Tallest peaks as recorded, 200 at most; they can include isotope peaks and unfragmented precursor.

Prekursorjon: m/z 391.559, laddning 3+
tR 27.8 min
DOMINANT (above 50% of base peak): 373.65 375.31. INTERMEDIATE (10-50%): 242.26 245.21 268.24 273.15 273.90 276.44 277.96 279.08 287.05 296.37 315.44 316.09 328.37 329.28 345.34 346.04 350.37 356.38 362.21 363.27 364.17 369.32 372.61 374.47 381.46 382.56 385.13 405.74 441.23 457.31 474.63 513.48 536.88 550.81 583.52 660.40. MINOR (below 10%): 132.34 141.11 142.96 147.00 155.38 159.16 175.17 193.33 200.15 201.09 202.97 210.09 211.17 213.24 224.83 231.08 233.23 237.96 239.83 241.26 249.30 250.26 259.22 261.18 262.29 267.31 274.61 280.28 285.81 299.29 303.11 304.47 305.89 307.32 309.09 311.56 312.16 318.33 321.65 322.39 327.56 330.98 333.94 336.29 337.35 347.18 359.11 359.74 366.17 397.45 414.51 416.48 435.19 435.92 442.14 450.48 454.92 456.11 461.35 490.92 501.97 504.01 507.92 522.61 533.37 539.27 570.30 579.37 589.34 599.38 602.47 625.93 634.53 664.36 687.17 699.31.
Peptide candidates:
#1 KISLADAEAVR 0.99
Mods: none | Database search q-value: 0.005 | Stretches of unproven order: K1-I2, L4-A5, A9-V10
Assigned peaks:
m/z 345.34: y3
m/z 350.37: b7^2
m/z 513.48: b5
m/z 329.28: b3
m/z 660.40: y6
m/z 273.15: y5^2
m/z 242.26: b2
m/z 457.31: y4-17 or y9-18^2
m/z 175.17: y1

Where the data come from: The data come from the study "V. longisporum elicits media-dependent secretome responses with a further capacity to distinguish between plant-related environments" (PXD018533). The sample was prepared from Verticillium longisporum. The study compares the secreted proteins (exoproteome) of the vascular plant pathogen Verticillium longisporum grown in different media, including non-plant media, pectin-rich simulated xylem medium and xylem sap extracted from Brassica napus. Pre-grown mycelium was shifted into each medium for four days, and supernatant proteins were analysed by gel-based label-free LC-MS/MS. Conditions of this sample: strain: Vl43; material: culture supernatant (exoproteome); medium: simulated xylem medium; time: 4 days in test medium after 4 days pre-culture. Enzyme: trypsin. Measured on LTQ Orbitrap Velos (CID). Fragments were measured at unit resolution, so match them within 0.5 m/z.